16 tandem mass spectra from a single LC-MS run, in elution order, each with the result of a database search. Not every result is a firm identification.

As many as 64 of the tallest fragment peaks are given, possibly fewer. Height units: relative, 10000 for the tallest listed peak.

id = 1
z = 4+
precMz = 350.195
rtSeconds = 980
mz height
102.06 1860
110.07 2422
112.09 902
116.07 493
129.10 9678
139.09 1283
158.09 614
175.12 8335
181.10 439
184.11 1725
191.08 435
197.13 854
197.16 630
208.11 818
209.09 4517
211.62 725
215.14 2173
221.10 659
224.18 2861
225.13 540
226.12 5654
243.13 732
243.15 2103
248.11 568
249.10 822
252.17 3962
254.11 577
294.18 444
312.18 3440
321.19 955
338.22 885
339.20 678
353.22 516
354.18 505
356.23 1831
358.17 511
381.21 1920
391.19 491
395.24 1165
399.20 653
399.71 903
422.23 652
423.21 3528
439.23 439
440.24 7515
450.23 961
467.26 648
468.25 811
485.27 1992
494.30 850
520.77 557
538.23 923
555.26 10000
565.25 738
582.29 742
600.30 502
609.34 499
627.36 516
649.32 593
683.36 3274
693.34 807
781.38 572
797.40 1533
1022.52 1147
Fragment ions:
m/z 175.12: y1
m/z 312.18: y2
m/z 440.24: y3
m/z 555.26: y4
m/z 683.36: y5
m/z 797.40: y6
m/z 399.20: y6²⁺
m/z 243.15: b2
m/z 356.23: b3
m/z 485.27: b4
m/z 158.09: y1-NH3
m/z 422.23: y3-H2O
m/z 423.21: y3-NH3
m/z 538.23: y4-NH3
m/z 225.13: b2-H2O
m/z 226.12: b2-NH3
m/z 338.22: b3-H2O
m/z 339.20: b3-NH3
m/z 467.26: b4-H2O
m/z 468.25: b4-NH3
m/z 215.14: internal IE-CO
m/z 243.13: internal IE
m/z 358.17: internal NKD
m/z 102.06: imm(E)
m/z 110.07: imm(H)
m/z 112.09: imm(R-NH3)
m/z 399.71: y6²⁺ isotope
Best candidate: NKIEINKDQHR picked at isotope +3 [good, 95%]
Chemical formula: C58H99N21O19 | Theoretical neutral mass: 1393.7426 Da | Bonds covered: 9 of 10 | Protein: Putative heat shock protein 70 (Hsp70) (G4V910)

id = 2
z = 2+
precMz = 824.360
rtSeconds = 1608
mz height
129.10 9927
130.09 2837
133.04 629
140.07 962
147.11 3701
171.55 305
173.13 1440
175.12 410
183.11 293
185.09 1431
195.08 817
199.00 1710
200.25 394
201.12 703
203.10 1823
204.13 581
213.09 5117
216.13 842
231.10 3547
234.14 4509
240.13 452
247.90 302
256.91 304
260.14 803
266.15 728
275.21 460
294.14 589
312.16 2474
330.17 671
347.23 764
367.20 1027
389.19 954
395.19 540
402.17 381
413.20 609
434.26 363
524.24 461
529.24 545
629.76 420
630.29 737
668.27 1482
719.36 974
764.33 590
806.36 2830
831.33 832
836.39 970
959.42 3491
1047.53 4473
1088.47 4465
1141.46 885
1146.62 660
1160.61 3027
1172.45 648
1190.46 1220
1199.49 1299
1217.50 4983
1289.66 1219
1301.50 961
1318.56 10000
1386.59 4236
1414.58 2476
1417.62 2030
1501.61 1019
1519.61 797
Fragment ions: none
Best candidate: no confident match

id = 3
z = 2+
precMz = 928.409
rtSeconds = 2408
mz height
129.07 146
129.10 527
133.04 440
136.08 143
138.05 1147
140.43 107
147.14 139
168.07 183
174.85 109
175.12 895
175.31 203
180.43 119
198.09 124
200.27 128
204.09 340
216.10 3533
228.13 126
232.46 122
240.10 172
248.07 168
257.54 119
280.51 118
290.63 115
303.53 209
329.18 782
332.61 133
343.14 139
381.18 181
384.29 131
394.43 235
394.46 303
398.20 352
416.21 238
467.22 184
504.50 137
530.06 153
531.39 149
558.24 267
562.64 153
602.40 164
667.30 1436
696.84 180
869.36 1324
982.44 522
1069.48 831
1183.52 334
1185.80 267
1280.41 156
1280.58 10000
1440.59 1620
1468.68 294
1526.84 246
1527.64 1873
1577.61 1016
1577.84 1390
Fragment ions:
m/z 175.12: y1
m/z 467.22: y3
m/z 667.30: y5
m/z 869.36: y7
m/z 982.44: y8
m/z 1069.48: y9
m/z 1183.52: y10
m/z 1280.58: y11
m/z 1440.59: y12
m/z 1527.64: y13
m/z 216.10: b2
m/z 329.18: b3
m/z 416.21: b4
m/z 198.09: b2-H2O
m/z 398.20: b4-H2O
m/z 558.24: b5-H2O
m/z 228.13: internal NL
m/z 248.07: internal SC[+57.0215]
m/z 133.04: imm(C(cam))
m/z 136.08: imm(Y)
Best candidate: TNLSC[+57.0215]PNSLSDAEYER [firm, 99%]
Chemical formula: C75H118N22O31S | Theoretical neutral mass: 1854.8054 Da | Bonds covered: 11 of 15 | Protein: ferroxidase (G4M097)

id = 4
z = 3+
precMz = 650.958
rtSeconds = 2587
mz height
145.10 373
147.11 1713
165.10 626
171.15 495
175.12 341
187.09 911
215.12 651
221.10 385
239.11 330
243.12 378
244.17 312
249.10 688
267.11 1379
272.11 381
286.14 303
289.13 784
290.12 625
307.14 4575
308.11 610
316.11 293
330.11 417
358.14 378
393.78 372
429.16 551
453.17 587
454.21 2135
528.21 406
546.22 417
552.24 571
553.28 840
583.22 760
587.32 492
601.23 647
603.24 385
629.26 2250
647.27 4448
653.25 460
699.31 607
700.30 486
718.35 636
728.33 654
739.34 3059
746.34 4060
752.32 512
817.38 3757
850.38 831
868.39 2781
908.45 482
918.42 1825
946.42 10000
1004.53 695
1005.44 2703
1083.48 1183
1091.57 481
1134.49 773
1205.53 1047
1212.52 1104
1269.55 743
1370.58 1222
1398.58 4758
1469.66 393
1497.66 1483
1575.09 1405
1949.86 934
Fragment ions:
m/z 147.11: y1
m/z 307.14: y2
m/z 454.21: y3
m/z 553.28: y4
m/z 739.34: y6
m/z 868.39: y7
m/z 1005.44: y8
m/z 1134.49: y9
m/z 1205.53: y10
m/z 358.14: b3
m/z 546.22: b5
m/z 647.27: b6
m/z 746.34: b7
m/z 817.38: b8
m/z 946.42: b9
m/z 1083.48: b10
m/z 1212.52: b11
m/z 1269.55: b12
m/z 1398.58: b13
m/z 1497.66: b14
m/z 289.13: y2-H2O
m/z 290.12: y2-NH3
m/z 850.38: y7-H2O
m/z 243.12: b2-H2O
m/z 528.21: b5-H2O
m/z 629.26: b6-H2O
m/z 728.33: b7-H2O
m/z 718.35: a7
m/z 918.42: a9
m/z 1370.58: a13
m/z 1469.66: a14
m/z 239.11: internal EH-CO
m/z 249.10: internal EH-H2O
m/z 267.11: internal EH
m/z 286.14: internal GEV
m/z 308.11: internal FC[+57.0215]
m/z 316.11: internal EGE
m/z 453.17: internal EHEG
Best candidate: M[+15.9949]LD[-18.0106]STTVAEHEGEVFC[+57.0215]K [tentative, 40%]; M[+15.9949]LDS[-18.0106]TTVAEHEGEVFC[+57.0215]K [speculative, 20%]; M[+15.9949]LDST[-18.0106]TVAEHEGEVFC[+57.0215]K [speculative, 20%]

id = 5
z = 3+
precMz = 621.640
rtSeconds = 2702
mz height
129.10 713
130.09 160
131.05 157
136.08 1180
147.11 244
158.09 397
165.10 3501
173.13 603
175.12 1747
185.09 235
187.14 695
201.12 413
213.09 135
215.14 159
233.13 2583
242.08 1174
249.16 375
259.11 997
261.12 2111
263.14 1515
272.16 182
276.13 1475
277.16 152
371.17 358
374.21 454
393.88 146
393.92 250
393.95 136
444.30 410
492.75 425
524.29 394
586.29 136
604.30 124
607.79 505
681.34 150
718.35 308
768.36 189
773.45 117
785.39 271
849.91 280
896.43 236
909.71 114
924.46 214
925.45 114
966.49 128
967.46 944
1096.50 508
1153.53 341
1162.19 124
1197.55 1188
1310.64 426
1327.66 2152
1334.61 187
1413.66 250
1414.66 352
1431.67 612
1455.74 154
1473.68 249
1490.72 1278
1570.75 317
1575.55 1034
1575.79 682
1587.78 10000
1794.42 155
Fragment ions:
m/z 175.12: y1
m/z 444.30: y3
m/z 785.39: y6
m/z 492.75: y8²⁺
m/z 607.79: y10²⁺
m/z 1327.66: y11
m/z 1490.72: y12
m/z 1587.78: y13
m/z 276.13: b2
m/z 158.09: y1-NH3
m/z 768.36: y6-NH3
m/z 896.43: y7-NH3
m/z 967.46: y8-NH3
m/z 1096.50: y9-NH3
m/z 1197.55: y10-NH3
m/z 1310.64: y11-NH3
m/z 1473.68: y12-NH3
m/z 1570.75: y13-NH3
m/z 849.91: y14-NH3²⁺
m/z 259.11: b2-NH3
m/z 187.14: internal LT-CO
m/z 215.14: internal LT
m/z 233.13: internal PY-CO
m/z 249.16: internal YL-CO
m/z 261.12: internal PY
m/z 277.16: internal YL
m/z 374.21: internal PYL
m/z 604.30: internal PYLTE
m/z 136.08: imm(Y)
Best candidate: FQPYLTEAQEN[-17.0265]DLRR [fair, 65%]

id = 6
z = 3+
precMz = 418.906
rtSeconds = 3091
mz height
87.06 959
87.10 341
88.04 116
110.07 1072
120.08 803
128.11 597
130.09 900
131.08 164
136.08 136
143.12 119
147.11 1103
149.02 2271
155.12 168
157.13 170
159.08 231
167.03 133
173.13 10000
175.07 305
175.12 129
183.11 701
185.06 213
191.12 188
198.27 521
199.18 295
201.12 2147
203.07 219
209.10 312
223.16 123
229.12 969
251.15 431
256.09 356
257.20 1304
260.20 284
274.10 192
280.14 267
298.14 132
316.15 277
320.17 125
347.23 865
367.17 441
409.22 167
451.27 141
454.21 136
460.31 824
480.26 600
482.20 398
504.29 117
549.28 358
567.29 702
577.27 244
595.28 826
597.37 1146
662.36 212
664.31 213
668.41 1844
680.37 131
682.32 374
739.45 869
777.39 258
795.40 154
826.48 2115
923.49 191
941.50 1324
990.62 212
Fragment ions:
m/z 147.11: y1
m/z 260.20: y2
m/z 347.23: y3
m/z 460.31: y4
m/z 597.37: y5
m/z 668.41: y6
m/z 739.45: y7
m/z 826.48: y8
m/z 941.50: y9
m/z 201.12: b2
m/z 795.40: b8
m/z 130.09: y1-NH3
m/z 923.49: y9-H2O
m/z 183.11: b2-H2O
m/z 777.39: b8-H2O
m/z 173.13: a2
m/z 131.08: internal SA-CO
m/z 159.08: internal SA
m/z 175.07: internal DS-CO
m/z 185.06: internal DS-H2O
m/z 203.07: internal DS
m/z 209.10: internal AH
m/z 223.16: internal HL-CO
m/z 229.12: internal LD
m/z 251.15: internal HL
m/z 256.09: internal DSA-H2O
m/z 274.10: internal DSA
m/z 280.14: internal AAH
m/z 298.14: internal LDS-H2O
m/z 316.15: internal LDS
m/z 367.17: internal SAAH
m/z 409.22: internal AHLS
m/z 451.27: internal HLSL
m/z 88.04: imm(D)
m/z 110.07: imm(H)
Best candidate: SLLDSAAHLSLK [fair, 75%]

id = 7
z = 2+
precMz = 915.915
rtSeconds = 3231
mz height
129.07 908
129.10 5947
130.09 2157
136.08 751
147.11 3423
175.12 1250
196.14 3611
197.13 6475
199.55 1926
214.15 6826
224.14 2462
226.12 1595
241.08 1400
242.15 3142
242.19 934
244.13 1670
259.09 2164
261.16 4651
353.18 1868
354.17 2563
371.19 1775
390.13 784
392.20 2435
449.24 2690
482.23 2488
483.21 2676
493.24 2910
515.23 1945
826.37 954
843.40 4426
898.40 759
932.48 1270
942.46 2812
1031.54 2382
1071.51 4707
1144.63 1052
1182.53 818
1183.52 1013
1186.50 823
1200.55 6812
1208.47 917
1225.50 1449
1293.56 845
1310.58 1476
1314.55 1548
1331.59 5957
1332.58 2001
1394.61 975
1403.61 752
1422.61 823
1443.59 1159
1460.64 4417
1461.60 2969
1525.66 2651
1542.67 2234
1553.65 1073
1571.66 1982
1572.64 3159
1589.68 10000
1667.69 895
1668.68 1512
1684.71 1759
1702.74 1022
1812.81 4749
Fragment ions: none
Best candidate: none found

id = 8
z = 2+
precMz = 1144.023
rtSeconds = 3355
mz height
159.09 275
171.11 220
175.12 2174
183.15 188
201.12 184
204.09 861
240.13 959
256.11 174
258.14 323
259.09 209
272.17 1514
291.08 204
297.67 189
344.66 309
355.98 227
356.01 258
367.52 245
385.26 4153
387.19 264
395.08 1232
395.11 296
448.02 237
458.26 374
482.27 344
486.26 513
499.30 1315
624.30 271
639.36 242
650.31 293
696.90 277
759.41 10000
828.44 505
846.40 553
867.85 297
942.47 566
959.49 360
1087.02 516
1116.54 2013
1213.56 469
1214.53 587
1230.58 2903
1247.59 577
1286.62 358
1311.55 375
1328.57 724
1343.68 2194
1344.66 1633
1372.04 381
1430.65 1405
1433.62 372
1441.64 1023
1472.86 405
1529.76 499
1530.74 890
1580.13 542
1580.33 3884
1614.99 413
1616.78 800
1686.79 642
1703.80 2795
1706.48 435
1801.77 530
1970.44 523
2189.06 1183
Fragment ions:
m/z 175.12: y1
m/z 385.26: y3
m/z 499.30: y4
m/z 759.41: y6
m/z 1214.53: y10
m/z 1328.57: y11
m/z 1441.64: y12
m/z 258.14: b2
m/z 387.19: b3
m/z 486.26: b4
m/z 846.40: b7
m/z 959.49: b8
m/z 1247.59: b11
m/z 624.30: b11²⁺
m/z 482.27: y4-NH3
m/z 828.44: y7-H3PO4
m/z 1116.54: y10-H3PO4
m/z 1311.55: y11-NH3
m/z 1343.68: y12-H3PO4
m/z 1529.76: y13-H3PO4
m/z 1616.78: y14-H3PO4
m/z 240.13: b2-H2O
m/z 1230.58: b11-NH3
m/z 1430.65: b13-H3PO4
m/z 458.26: a4
m/z 259.09: internal EE
m/z 159.09: imm(W)
Best candidate: KEEVSSWLNSSNS[+79.9663]PYNPIR [firm, 99%]
Chemical formula: C96H148N27O36P | Theoretical neutral mass: 2286.0318 Da | Bonds covered: 11 of 18

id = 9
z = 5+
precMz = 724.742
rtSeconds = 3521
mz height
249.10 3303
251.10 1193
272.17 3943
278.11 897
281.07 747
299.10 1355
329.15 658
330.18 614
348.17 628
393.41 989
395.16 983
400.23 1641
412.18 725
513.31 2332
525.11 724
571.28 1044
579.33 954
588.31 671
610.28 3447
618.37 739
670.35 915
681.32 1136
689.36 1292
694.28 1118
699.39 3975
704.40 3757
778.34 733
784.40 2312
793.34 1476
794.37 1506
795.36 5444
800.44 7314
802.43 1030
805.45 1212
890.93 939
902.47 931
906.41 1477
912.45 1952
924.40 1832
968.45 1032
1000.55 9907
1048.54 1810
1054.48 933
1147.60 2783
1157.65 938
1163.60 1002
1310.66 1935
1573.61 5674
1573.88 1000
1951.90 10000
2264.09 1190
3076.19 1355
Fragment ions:
m/z 704.40: y6
m/z 805.45: y7
m/z 1147.60: y10
m/z 1310.66: y11
m/z 890.93: y15²⁺
m/z 610.28: b5
m/z 681.32: b6
m/z 795.36: b7
m/z 924.40: b8
m/z 400.23: y3-NH3
m/z 513.31: y4-NH3
m/z 902.47: y8-NH3
m/z 968.45: y17-NH3²⁺
m/z 249.10: b2-H2O
m/z 778.34: b7-NH3
m/z 906.41: b8-H2O
Best candidate: EHTLEANEQAINDSLGDAFDHYDLNTSSLNKR picked at isotope +2 [good, 85%]
Chemical formula: C152H233N45O58 | Theoretical neutral mass: 3616.6666 Da | Bonds covered: 9 of 31

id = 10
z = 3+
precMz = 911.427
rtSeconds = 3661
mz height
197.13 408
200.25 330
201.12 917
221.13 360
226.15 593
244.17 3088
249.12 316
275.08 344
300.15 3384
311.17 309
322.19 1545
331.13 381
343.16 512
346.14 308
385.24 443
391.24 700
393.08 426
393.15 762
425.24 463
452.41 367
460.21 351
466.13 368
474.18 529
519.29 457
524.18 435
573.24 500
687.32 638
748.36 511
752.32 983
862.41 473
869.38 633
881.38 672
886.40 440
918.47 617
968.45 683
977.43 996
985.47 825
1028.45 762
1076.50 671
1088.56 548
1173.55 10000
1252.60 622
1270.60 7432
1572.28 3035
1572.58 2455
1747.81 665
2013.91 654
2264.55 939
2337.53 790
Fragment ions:
m/z 244.17: y2
m/z 391.24: y3
m/z 519.29: y4
m/z 748.36: y6
m/z 862.41: y7
m/z 977.43: y8
m/z 1076.50: y9
m/z 1173.55: y10
m/z 1270.60: y11
m/z 1747.81: y15
m/z 300.15: b3
m/z 687.32: b6
m/z 886.40: b8
m/z 985.47: b9
m/z 226.15: y2-H2O
m/z 1252.60: y11-H2O
m/z 869.38: b8-NH3
m/z 968.45: b9-NH3
m/z 197.13: internal PV
m/z 221.13: internal FT-CO
m/z 249.12: internal FT
m/z 275.08: internal NC[+57.0215]
m/z 331.13: internal TDN
m/z 343.16: internal DLN
m/z 474.18: internal NC[+57.0215]QA
Best candidate: ALDLNC[+57.0215]QAVFTDNPPVN[+0.9840]NNDQFPK [good, 95%]
Chemical formula: C118H178N32O41S | Theoretical neutral mass: 2731.2548 Da | Bonds covered: 13 of 23

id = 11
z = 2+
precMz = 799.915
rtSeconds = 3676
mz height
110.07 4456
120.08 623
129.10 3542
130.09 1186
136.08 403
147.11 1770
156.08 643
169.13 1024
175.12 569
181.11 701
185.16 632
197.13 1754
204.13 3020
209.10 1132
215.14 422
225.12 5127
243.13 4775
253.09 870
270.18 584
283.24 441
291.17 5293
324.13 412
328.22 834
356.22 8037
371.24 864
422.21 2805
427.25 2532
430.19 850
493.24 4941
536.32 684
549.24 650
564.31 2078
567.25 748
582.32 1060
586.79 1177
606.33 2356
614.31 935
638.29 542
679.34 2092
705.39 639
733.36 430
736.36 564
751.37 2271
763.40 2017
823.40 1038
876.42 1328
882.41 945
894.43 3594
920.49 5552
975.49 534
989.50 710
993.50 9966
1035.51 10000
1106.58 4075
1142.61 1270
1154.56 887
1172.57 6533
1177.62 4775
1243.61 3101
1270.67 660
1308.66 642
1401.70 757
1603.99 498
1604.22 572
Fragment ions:
m/z 147.11: y1
m/z 204.13: y2
m/z 291.17: y3
m/z 422.21: y4
m/z 493.24: y5
m/z 606.33: y6
m/z 705.39: y7
m/z 920.49: y10
m/z 679.34: b6
m/z 736.36: b7
m/z 823.40: b8
m/z 894.43: b9
m/z 993.50: b10
m/z 1106.58: b11
m/z 1177.62: b12
m/z 1308.66: b13
m/z 129.10: y1-H2O
m/z 130.09: y1-NH3
m/z 1154.56: y12-NH3
m/z 876.42: b9-H2O
m/z 975.49: b10-H2O
m/z 181.11: internal AH-CO
m/z 209.10: internal AH
m/z 110.07: imm(H)
Best candidate: [+43.0058]-SILAHNGSAVIAMSGK [fair, 70%]

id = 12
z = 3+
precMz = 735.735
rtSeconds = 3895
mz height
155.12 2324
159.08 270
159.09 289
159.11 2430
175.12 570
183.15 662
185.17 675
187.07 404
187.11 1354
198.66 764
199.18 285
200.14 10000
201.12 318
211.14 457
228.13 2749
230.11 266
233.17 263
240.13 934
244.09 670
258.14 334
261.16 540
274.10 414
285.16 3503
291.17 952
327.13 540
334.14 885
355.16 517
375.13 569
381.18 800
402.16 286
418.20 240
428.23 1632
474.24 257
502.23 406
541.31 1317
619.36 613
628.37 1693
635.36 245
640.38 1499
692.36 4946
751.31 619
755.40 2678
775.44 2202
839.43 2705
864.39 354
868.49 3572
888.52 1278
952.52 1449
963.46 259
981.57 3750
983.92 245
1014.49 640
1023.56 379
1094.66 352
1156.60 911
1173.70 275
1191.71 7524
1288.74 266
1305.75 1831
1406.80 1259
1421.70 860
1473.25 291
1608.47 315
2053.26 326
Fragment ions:
m/z 291.17: y3
m/z 428.23: y4
m/z 541.31: y5
m/z 640.38: y6
m/z 755.40: y7
m/z 868.49: y8
m/z 981.57: y9
m/z 1094.66: y10
m/z 1191.71: y11
m/z 1305.75: y12
m/z 1406.80: y13
m/z 228.13: b2
m/z 285.16: b3
m/z 1014.49: b10
m/z 1173.70: y11-H2O
m/z 200.14: a2
m/z 159.08: internal SA
m/z 183.15: internal PL-CO
m/z 187.07: internal AD
m/z 201.12: internal IS
m/z 211.14: internal PL
m/z 230.11: internal QT
m/z 240.13: internal GIS-H2O
m/z 244.09: internal DQ
m/z 258.14: internal GIS
m/z 274.10: internal SAD
m/z 402.16: internal SADQ
Best candidate: [+57.0215]-GIGISADQTNPLLIDVLHGSK [fair, 70%]

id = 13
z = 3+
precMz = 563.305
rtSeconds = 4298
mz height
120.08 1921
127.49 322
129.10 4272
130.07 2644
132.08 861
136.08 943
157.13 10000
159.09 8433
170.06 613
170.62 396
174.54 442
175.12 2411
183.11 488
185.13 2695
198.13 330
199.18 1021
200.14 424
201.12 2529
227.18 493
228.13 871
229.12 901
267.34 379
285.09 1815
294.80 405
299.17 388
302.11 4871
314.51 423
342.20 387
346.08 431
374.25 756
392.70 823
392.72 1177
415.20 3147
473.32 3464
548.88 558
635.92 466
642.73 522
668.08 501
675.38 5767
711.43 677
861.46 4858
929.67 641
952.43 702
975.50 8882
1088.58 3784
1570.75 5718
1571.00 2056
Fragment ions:
m/z 175.12: y1
m/z 374.25: y3
m/z 473.32: y4
m/z 675.38: y6
m/z 861.46: y7
m/z 975.50: y8
m/z 1088.58: y9
m/z 185.13: b2
m/z 157.13: a2
m/z 199.18: internal II-CO
m/z 200.14: internal AK
m/z 201.12: internal DI-CO
m/z 227.18: internal II
m/z 228.13: internal IN
m/z 229.12: internal DI
m/z 302.11: internal WD
m/z 342.20: internal DII
m/z 415.20: internal IWD
m/z 159.09: imm(W)
Best candidate: AIWDIINWSDVAKR picked at isotope +1 [firm, 99%]
Chemical formula: C78H119N21O21 | Theoretical neutral mass: 1685.8889 Da | Bonds covered: 8 of 13 | Protein: Superoxide dismutase (G4VSQ5)

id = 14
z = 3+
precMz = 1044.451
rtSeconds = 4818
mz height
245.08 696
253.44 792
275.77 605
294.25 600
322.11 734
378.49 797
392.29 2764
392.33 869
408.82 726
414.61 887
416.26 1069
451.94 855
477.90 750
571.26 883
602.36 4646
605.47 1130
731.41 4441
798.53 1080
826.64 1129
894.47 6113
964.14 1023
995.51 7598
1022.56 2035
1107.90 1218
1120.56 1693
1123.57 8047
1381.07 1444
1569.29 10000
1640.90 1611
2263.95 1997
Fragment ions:
m/z 416.26: y3
m/z 602.36: y5
m/z 731.41: y6
m/z 894.47: y7
m/z 995.51: y8
m/z 1123.57: y9
m/z 245.08: internal ED
Best candidate: GFESPEYVEDDEYSDFVQTYESVLQR [tentative, 60%]

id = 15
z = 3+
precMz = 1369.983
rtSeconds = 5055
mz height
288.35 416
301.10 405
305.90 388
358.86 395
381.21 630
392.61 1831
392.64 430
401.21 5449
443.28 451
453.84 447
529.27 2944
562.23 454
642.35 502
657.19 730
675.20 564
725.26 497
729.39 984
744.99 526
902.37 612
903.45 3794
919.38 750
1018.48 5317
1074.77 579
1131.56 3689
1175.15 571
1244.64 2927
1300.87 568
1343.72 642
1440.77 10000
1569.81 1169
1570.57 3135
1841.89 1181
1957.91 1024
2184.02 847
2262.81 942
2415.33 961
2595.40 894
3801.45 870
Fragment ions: none
Best candidate: unknown

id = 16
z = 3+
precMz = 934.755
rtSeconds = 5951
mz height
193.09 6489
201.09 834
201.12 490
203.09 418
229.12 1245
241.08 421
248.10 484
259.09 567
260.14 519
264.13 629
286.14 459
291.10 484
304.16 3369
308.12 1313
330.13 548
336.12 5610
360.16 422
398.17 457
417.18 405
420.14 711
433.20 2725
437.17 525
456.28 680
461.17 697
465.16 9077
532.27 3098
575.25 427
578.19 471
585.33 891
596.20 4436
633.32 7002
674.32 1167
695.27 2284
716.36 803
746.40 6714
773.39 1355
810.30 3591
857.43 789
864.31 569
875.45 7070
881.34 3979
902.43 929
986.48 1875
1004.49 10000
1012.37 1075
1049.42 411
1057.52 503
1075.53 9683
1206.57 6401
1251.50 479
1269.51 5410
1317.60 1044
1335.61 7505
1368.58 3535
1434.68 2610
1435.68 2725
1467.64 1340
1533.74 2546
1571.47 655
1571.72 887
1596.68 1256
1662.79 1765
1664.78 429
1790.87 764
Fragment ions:
m/z 304.16: y2
m/z 433.20: y3
m/z 532.27: y4
m/z 633.32: y5
m/z 746.40: y6
m/z 875.45: y7
m/z 1004.49: y8
m/z 1075.53: y9
m/z 1206.57: y10
m/z 1335.61: y11
m/z 1434.68: y12
m/z 1533.74: y13
m/z 1662.79: y14
m/z 1790.87: y15
m/z 336.12: b2
m/z 465.16: b3
m/z 596.20: b4
m/z 695.27: b5
m/z 810.30: b6
m/z 881.34: b7
m/z 1012.37: b8
m/z 1269.51: b10
m/z 1368.58: b11
m/z 1467.64: b12
m/z 1596.68: b13
m/z 857.43: y7-H2O
m/z 986.48: y8-H2O
m/z 1057.52: y9-H2O
m/z 1317.60: y11-H2O
m/z 578.19: b4-H2O
m/z 1251.50: b10-H2O
m/z 308.12: a2
m/z 437.17: a3
m/z 201.09: internal AE
m/z 201.12: internal TV
m/z 203.09: internal AM
m/z 229.12: internal EV
m/z 241.08: internal EE-H2O
m/z 259.09: internal EE
m/z 260.14: internal MK
m/z 286.14: internal VDA
m/z 330.13: internal AEE
m/z 360.16: internal EMV
m/z 417.18: internal MVDA
m/z 456.28: internal KEVV
m/z 461.17: internal EMAE
m/z 1435.68: y12 isotope
Best candidate: [+57.0215]-YDEMVDAMKEVVEMAEELTVEER [fair, 75%]

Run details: Sample source (organism): Schistosoma mansoni. The proteins had been digested by trypsin.